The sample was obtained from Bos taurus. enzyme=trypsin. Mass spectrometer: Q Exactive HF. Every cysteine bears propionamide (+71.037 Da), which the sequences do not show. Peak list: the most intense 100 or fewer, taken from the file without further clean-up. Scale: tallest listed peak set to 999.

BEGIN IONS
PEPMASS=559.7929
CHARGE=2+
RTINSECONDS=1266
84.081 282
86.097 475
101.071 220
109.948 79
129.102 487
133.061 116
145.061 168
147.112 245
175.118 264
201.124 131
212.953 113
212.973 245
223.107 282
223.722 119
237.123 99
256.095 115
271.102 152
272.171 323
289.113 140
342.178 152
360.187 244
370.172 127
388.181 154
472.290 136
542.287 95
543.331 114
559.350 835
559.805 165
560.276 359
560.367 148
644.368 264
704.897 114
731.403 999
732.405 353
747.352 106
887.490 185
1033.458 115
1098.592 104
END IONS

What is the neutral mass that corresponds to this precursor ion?
Result 1117.571 Da; calc: (m/z − 1.00728) × 2.

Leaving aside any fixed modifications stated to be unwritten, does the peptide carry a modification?
Modifications to report: none.

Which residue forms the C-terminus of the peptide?
Arginine, R.

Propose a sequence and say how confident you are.
  SGSGVSTATVPR [0.99]

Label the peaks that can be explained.
m/z 145.06: b2
m/z 175.12: y1
m/z 201.12: internal TV
m/z 271.10: b4-H2O
m/z 272.17: y2
m/z 289.11: b4
m/z 360.19: a5
m/z 370.17: b5-H2O
m/z 388.18: b5
m/z 472.29: y4
m/z 543.33: y5
m/z 644.37: y6
m/z 731.40: y7
m/z 732.41: y7 iso1
m/z 887.49: y9

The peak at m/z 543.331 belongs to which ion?
For m/z 543.331, the assignment is y5: the last 5 residues (ATVPR), charge 1+.

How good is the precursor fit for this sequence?
The theoretical value, m/z 559.7937, yields a relative error of -1.3 ppm.

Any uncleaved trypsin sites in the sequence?
Count: 0.

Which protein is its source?
Sodium/mannose cotransporter SLC5A10 (SLC5A9, A0A3Q1M130), residues 13 to 24.